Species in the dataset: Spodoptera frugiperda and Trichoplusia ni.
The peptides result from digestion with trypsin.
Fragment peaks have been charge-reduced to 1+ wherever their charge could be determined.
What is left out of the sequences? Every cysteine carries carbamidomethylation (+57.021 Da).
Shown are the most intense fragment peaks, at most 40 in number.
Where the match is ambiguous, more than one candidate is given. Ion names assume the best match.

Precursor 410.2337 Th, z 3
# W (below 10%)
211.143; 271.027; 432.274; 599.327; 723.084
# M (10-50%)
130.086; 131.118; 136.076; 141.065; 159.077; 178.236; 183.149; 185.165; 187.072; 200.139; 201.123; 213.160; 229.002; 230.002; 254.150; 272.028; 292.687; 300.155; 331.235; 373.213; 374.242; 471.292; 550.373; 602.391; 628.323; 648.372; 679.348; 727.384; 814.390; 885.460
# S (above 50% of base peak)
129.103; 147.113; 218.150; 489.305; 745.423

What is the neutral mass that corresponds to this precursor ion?
Subtract 1.00728 from the m/z and multiply the result by 3: 1227.679 Da.

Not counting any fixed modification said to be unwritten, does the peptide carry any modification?
No.

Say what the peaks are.
147.113 y1 | 218.150 y2 | 331.235 y3 | 489.305 y5 | 602.391 y6 | 187.072 b2 | 300.155 b3 | 129.103 y1-H2O | 130.086 y1-NH3 | 200.139 y2-H2O | 201.123 y2-NH3 | 471.292 y5-H2O | 159.077 a2

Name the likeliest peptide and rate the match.
ADLVNNLGTIAK (almost certain, 99%)

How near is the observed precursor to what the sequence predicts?
Computed m/z 410.2347, giving -2.5 ppm error.